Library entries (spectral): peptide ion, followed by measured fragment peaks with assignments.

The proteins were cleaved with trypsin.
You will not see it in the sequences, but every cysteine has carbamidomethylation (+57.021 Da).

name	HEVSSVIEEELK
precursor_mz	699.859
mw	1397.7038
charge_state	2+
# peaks
'1262.646': 17 (y11+ M+1)
'1261.642': 16 (y11+)
'1140.515': 5
'1139.526': 18 (b10+)
'1132.612': 51 (y10+)
'1101.546': 5
'1033.542': 34 (y9+)
'1014.509': 10
'1010.493': 4 (b9+)
'946.512': 6 (y8+)
'886.458': 5
'881.431': 12 (b8+)
'773.386': 19
'760.405': 13 (y6+)
'752.395': 13 (b7+)
'690.852': 11 (precursor-H2O++)
'647.329': 9 (y5+)
'639.309': 10 (b6+)
'621.299': 12 (b6-H2O+)
'530.263': 4
'518.282': 10 (y4+)
'366.176': 20 (b3+)
'348.167': 31 (b3-H2O+)
'283.143': 5
'267.109': 96 (b2+)
'260.198': 24 (y2+)
'259.094': 5 (internal EE)
'249.098': 27 (b2-H2O+)
'239.114': 33 (a2+)
'221.103': 11
'204.134': 5
'185.128': 5
'157.134': 13
'147.113': 18 (y1+)
'136.076': 13
'130.087': 18 (y1-NH3+)
'129.103': 19 (y1-H2O+)
'120.081': 5
'110.072': 100 (H immonium)
'102.055': 5 (E immonium)
P(correct): 0.99

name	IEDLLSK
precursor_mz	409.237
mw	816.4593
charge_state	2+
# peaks
'575.338': 3 (y5+)
'556.245': 5
'492.243': 5
'460.314': 3 (y4+)
'358.162': 6 (b3+)
'347.230': 6 (y3+)
'331.234': 1
'294.182': 5
'267.117': 4
'251.150': 3
'245.078': 2 (internal ED)
'243.134': 4 (b2+)
'235.144': 24
'234.145': 12 (y2+)
'229.119': 1 (internal DL)
'216.136': 3 (y2-H2O+)
'215.139': 14 (a2+)
'201.124': 4 (internal LS)
'175.120': 2
'171.113': 2
'157.134': 3
'149.024': 5
'147.113': 13 (y1+)
'147.044': 2
'143.118': 4
'136.076': 60
'134.060': 3
'130.087': 8 (y1-NH3+)
'129.102': 12 (y1-H2O+)
'120.081': 4
'119.049': 3
'110.072': 3
'102.055': 3 (E immonium)
'91.055': 2
'86.097': 100 (L/I immonium)
'84.081': 10 (K-NH3 immonium)
'84.045': 3 (E-H2O immonium)
'72.082': 18
'70.066': 4
'69.071': 7
P(correct): 0.99

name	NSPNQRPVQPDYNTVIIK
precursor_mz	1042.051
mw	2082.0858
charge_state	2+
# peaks
'1824.912': 35
'1823.874': 22
'1711.819': 27
'1710.787': 13
'1682.831': 10
'1510.709': 9 (b13+)
'1396.670': 14 (b12+)
'1386.765': 11 (y12+)
'1234.599': 47 (b11+ M+1)
'1233.601': 43 (b11+)
'1062.585': 14 (y9+)
'1033.548': 32 (precursor-NH3++)
'1021.522': 100 (b9+)
'1004.490': 13 (b9-NH3+)
'942.018': 12
'913.451': 8
'912.465': 13 (b16++)
'903.942': 20 (b16-NH3++)
'898.485': 11
'893.460': 39 (b8+)
'866.475': 7
'855.923': 33 (b15++)
'850.505': 36 (y7+)
'847.407': 32 (b15-NH3++)
'820.457': 7
'806.377': 29 (b14++)
'797.371': 28 (b14-H2O++)
'697.334': 34 (b6+)
'687.442': 9 (y6+)
'601.218': 7
'574.227': 9
'573.399': 8 (y5+)
'573.231': 14
'490.194': 7 (internal PDYN)
'479.234': 7
'476.600': 6
'373.280': 58 (y3+)
'289.449': 6
'260.197': 40 (y2+)
'147.113': 25 (y1+)
P(correct): 0.99

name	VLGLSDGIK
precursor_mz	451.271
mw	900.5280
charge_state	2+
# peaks
'689.382': 23 (y7+)
'632.362': 2 (y6+)
'543.276': 1
'525.268': 3
'519.278': 11 (y5+)
'515.282': 5
'497.269': 1
'432.244': 4 (y4+)
'430.195': 3
'412.182': 1
'373.172': 2 (internal GLSD)
'317.218': 16 (y3+)
'270.180': 5 (b3+)
'260.197': 1 (y2+)
'260.088': 1 (internal SDG)
'213.160': 21 (b2+)
'185.165': 100 (a2+)
'171.112': 2 (internal LG)
'147.113': 6 (y1+)
'143.118': 3 (internal LG-CO)
'130.086': 4 (y1-NH3+)
'129.102': 4 (y1-H2O+)
'86.097': 65 (L/I immonium)
'84.081': 1 (K-NH3 immonium)
'72.082': 76 (V immonium)
P(correct): 0.99